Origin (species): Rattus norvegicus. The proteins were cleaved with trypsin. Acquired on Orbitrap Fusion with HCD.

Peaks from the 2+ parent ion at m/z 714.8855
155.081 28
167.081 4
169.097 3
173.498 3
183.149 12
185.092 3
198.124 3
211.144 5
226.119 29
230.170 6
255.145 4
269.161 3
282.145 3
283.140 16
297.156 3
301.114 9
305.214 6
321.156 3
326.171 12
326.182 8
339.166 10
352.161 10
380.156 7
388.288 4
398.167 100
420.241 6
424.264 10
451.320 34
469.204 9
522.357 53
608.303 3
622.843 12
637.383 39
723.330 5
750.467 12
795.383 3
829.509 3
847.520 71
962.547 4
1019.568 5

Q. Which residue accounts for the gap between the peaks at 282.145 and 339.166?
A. Between the peaks lies a gap of 57.021, matching glycine (G), for which the residue mass is 57.021.

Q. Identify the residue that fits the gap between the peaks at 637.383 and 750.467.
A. Here the gap is 113.084, a match for leucine or isoleucine (L/I) with its residue mass of 113.084.

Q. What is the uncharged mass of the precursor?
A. 1427.756 Da, obtained as 2 × (m/z − 1.00728).

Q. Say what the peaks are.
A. 155.081 (int(PG)), 167.081 (b(2)-H2O), 169.097 (int(AP)), 183.149 (int(PL-CO)), 185.092 (b(2)), 211.144 (int(PL)), 226.119 (int(APG)), 282.145 (b(3)), 283.140 (int(PGAG)), 297.156 (int(APGA)), 301.114 (int(GAGD)), 305.214 (cleaved tag), 321.156 (b(4)-H2O), 326.171 (int(DPL)), 339.166 (b(4)), 398.167 (int(PGAGD)), 451.320 (y(1)), 522.357 (y(2)), 622.843 (y(10)²⁺), 637.383 (y(3)), 750.467 (y(4)), 829.509 (y(5)-H2O), 847.520 (y(5)), 962.547 (y(6)), 1019.568 (y(7))

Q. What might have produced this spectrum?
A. (+42.01)-AAPGAGDPLDAK(+304.21)
Posterior probability: 0.99

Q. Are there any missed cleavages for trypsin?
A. No site was missed.